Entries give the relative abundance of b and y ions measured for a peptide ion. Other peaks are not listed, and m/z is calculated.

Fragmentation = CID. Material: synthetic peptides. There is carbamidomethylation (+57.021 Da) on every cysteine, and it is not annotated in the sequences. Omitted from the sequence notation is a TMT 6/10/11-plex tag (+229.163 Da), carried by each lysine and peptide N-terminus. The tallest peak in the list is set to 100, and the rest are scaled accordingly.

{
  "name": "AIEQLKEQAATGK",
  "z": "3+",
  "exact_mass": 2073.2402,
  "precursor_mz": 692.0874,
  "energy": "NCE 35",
  "mz_array": [301.207, 376.276, 414.291, 433.297, 534.345, 543.334, 571.371, 605.382, 635.892, 645.893, 671.393, 676.419, 699.922, 702.435, 735.440, 766.464, 770.959, 784.477, 804.478, 821.482, 830.985, 849.993, 887.527, 933.520, 1141.734, 1270.777, 1398.836, 1469.873, 1540.910],
  "intensity_array": [26, 11, 25, 34, 59, 43, 66, 75, 96, 43, 31, 68, 69, 26, 72, 55, 100, 19, 35, 31, 63, 11, 72, 29, 3, 3, 2, 2, 2],
  "annotation": ["b1", "y1", "b2", "y2", "y3", "b3", "b6^2", "y4", "b7^2", "y8^2", "b4", "y5", "b8^2", "y9^2", "b9^2", "y10^2", "b10^2", "b5", "y6", "b11^2", "y11^2", "b12^2", "y12^2", "y7", "b6", "b7", "b8", "b9", "b10"]
}

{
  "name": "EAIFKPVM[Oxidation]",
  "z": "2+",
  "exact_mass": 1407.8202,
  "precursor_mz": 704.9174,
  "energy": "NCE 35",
  "mz_array": [359.213, 360.220, 362.174, 430.250, 524.334, 525.815, 543.334, 572.860, 622.394, 690.402, 719.432, 866.501, 979.585, 1047.660, 1050.622, 1243.781],
  "intensity_array": [15, 3, 9, 18, 48, 2, 27, 13, 100, 16, 6, 15, 7, 24, 10, 2],
  "annotation": ["b1", "y4^2", "y3", "b2", "b5^2", "y7^2", "b3", "b6^2", "b7^2", "b4", "y4", "y5", "y6", "b5", "y7", "b7"]
}

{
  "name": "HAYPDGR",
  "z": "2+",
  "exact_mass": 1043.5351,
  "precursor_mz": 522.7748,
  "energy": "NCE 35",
  "mz_array": [175.119, 222.614, 232.140, 339.664, 347.167, 367.229, 407.208, 438.266, 444.220, 601.330, 607.283, 678.321, 813.409, 870.431],
  "intensity_array": [3, 1, 61, 3, 2, 8, 1, 6, 7, 13, 1, 15, 100, 2],
  "annotation": ["y1", "y4^2", "y2", "y6^2", "y3", "b1", "b5^2", "b2", "y4", "b3", "y5", "y6", "b5", "b6"]
}